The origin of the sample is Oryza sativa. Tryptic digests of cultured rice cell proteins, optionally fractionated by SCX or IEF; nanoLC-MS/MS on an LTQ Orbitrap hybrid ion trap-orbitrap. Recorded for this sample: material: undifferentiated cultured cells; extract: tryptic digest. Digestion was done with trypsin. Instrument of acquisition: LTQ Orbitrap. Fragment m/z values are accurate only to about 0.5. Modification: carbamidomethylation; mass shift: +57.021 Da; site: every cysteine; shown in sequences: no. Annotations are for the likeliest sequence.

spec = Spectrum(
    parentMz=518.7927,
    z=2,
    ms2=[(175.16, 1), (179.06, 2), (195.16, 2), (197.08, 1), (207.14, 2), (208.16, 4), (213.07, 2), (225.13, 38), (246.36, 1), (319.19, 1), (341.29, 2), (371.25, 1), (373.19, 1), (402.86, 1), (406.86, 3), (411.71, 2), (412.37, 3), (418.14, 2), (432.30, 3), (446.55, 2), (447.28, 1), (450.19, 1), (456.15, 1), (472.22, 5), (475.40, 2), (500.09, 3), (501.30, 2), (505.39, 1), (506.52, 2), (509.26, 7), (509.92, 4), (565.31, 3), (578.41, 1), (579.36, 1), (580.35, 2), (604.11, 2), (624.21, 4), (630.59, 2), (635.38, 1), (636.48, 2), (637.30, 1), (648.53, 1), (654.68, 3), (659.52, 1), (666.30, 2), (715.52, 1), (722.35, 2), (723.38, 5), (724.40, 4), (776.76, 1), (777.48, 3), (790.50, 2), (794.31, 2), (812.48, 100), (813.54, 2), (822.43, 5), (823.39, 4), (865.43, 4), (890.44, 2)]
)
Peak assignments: y4 (472.22) | y7 (812.48) | y7 2+ (406.86) | b2 (225.13) | b5 (565.31) | b7 (777.48) | b8 (890.44) | b2-H2O (207.14) | b4-H2O (432.30) | prec-H2O 2+ (509.92) | y7 iso1 (813.54)
Interpretation: SHPQDVLLK (confidence 0.99)
PTMs: none
Monoisotopic mass: 1035.5713 Da
Mass error: -0.4 ppm
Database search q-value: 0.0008
Precursor neutral mass: 1035.571 Da